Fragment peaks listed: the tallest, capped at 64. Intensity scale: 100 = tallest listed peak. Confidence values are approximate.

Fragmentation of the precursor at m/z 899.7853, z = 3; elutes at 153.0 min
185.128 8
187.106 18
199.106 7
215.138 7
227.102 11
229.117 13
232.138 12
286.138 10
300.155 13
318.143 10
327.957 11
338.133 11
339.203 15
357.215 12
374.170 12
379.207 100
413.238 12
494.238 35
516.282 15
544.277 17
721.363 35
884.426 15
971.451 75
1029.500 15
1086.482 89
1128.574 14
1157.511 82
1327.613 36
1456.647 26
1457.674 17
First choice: SVLGLEPEFGLVEGLADSYNLDFGR - 0.99
Mods: none
Elemental formula: C122H185N29O40
Error: +0.3 ppm
Intensity explained: 89%
Cleavages seen: 13 of 24
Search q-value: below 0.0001
Ion assignments: 185.13 internal LA, 187.11 b2, 199.11 internal EP-CO, 227.10 internal EP, 229.12 internal VE, 232.14 y2, 286.14 internal VEG, 300.16 internal GLE, 339.20 b4-H2O, 357.22 b4, 374.17 internal PEF, 379.21 y3, 413.24 internal LGLE, 494.24 y4, 544.28 internal PEFGL, 721.36 y6, 884.43 y7, 971.45 y8, 1029.50 b10, 1086.48 y9, 1157.51 y10, 1327.61 y12, 1456.65 y13

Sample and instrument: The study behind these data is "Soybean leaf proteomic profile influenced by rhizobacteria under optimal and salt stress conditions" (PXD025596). Organism: Glycine max. The sample: material: leaf; setting: growth chamber, vermiculite; time: 28 days after planting. Protein cleavage by trypsin. Instrument used: Q Exactive HF.